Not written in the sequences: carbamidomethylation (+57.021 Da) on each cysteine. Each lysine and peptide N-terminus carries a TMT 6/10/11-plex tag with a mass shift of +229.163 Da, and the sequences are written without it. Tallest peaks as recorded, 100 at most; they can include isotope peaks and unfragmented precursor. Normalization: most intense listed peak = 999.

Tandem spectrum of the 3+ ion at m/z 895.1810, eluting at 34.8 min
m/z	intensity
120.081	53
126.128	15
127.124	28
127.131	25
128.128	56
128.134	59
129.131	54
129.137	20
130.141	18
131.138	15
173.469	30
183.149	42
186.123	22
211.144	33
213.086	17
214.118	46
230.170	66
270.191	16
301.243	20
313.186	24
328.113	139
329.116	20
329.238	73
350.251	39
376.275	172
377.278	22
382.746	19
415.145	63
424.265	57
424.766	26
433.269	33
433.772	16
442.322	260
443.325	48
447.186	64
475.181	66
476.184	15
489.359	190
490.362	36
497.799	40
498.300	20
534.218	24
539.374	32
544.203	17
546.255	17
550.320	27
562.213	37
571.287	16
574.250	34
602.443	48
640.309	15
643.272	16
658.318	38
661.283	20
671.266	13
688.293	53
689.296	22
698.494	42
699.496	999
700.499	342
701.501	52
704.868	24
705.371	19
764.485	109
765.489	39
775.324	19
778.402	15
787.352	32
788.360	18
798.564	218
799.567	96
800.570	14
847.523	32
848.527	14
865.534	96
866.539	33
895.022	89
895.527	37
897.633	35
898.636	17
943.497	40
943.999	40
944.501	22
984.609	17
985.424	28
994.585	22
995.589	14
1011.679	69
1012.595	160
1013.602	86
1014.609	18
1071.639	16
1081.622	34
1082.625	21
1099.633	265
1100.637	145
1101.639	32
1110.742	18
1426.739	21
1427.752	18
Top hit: VLPPQTFSPDDFVNVVPIIK - probable
Mods: only the fixed ones | Molecular formula: C122[13C]8H205N25[15N]2O33 | Error: -7.1 ppm | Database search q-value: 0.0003 | From protein: Clustered mitochondria protein homolog (CLU1, G0S6Y4) | Location: 927-946 | Order not shown by the fragments: P4-Q5, P9-D11
Fragment matches: 699.50 -> y4; 700.50 -> y4 iso1; 1099.63 -> b8; 442.32 -> b2; 798.56 -> y5; 489.36 -> y2; 376.28 -> y1; 1012.60 -> b7; 1100.64 -> b8 iso1; 328.11 -> internal-PDD; 764.49 -> b5; 799.57 -> y5 iso1; 865.53 -> b6; 1013.60 -> b7 iso1; 329.24 -> b1; 1011.68 -> y7; 475.18 -> internal-PDDF; 230.17 -> whole tag; 447.19 -> internal-FSPD; 415.15 -> internal-SPDD; 128.13 -> tag reporter; 128.13 -> tag reporter; 129.13 -> tag reporter; 688.29 -> internal-PDDFVN; 120.08 -> F immonium; 701.50 -> y4 iso2; 443.33 -> b2 iso1; 602.44 -> y3; 214.12 -> internal-VN; 183.15 -> internal-LP-CO; 765.49 -> b5 iso1; 350.25 -> y4 2+; 658.32 -> internal-PPQTFS; 490.36 -> y2 iso1; 897.63 -> y6; 574.25 -> internal-PDDFV; 1081.62 -> b8-H2O; 211.14 -> internal-LP; 866.54 -> b6 iso1; 847.52 -> b6-H2O; 539.37 -> b3; 1101.64 -> b8 iso2; 127.12 -> tag reporter; 127.13 -> tag reporter; 313.19 -> internal-VNV; 186.12 -> internal-VN-CO; 994.59 -> b7-H2O; 377.28 -> y1 iso1; 689.30 -> internal-PDDFVN iso1; 1426.74 -> b11; 1082.63 -> b8-H2O iso1; 301.24 -> a1; 129.14 -> tag reporter; 329.12 -> internal-PDD iso1; 1110.74 -> y8; 1014.61 -> b7 iso2; 130.14 -> tag reporter; 1427.75 -> b11 iso1; 213.09 -> internal-PD; 984.61 -> a7; 898.64 -> y6 iso1; 1071.64 -> a8; 571.29 -> internal-PPQTF; 476.18 -> internal-PDDF iso1; 131.14 -> tag reporter; 126.13 -> tag reporter; 848.53 -> b6-H2O iso1; 800.57 -> y5 iso2; 995.59 -> b7-H2O iso1

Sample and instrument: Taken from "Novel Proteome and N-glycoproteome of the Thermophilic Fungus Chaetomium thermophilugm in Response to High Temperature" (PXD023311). The sample derives from Thermochaetoides thermophila. Recorded for this sample: strain: CGMCC 3.17990; material: mycelium; medium: CCM medium; time: 3 days growth; temperature: 30, 50 and 55 °C mixed in one TMT set; fraction: 18. Proteins were digested with trypsin. Spectra were acquired by HCD fragmentation; the instrument was Q Exactive Plus.